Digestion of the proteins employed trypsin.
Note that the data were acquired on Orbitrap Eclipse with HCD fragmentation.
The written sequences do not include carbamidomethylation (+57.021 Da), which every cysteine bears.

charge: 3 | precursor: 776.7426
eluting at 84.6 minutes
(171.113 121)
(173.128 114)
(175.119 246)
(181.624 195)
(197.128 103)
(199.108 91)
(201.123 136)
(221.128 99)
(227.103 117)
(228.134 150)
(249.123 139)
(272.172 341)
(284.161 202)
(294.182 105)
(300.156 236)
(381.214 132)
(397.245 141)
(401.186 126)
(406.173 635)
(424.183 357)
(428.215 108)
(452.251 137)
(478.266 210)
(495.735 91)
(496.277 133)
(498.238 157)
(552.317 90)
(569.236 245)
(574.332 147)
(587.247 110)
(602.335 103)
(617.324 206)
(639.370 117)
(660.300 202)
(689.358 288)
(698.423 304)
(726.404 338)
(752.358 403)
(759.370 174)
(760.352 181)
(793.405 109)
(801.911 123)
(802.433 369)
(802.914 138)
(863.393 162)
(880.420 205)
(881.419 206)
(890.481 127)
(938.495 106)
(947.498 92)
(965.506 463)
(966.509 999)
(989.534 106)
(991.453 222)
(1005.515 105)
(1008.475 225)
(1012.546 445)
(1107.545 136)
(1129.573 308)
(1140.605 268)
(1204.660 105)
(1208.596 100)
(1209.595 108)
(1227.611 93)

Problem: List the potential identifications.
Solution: SPVISIEPPSLTVQQGQDASFK
Posterior probability: 99%

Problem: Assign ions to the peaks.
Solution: 284.16 [b3], 294.18 [y2], 381.21 [y3], 397.25 [b4], 452.25 [y4], 495.74 [y9-H2O^2], 496.28 [internal PPSLT], 639.37 [internal PVISIE], 726.40 [b7], 752.36 [y7], 801.91 [y15^2], 863.39 [y8-NH3], 880.42 [y8], 881.42 [y8 iso1], 989.53 [b10-H2O], 991.45 [y9-NH3], 1008.48 [y9], 1107.55 [y10], 1208.60 [y11], 1209.60 [y11 iso1]

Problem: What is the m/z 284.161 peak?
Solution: The signal at m/z 284.161 corresponds to b3, namely the first 3 residues (SPV), charge 1+.

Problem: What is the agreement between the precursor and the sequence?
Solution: That is an error of +2.2 ppm, since the calculated m/z is 776.7409.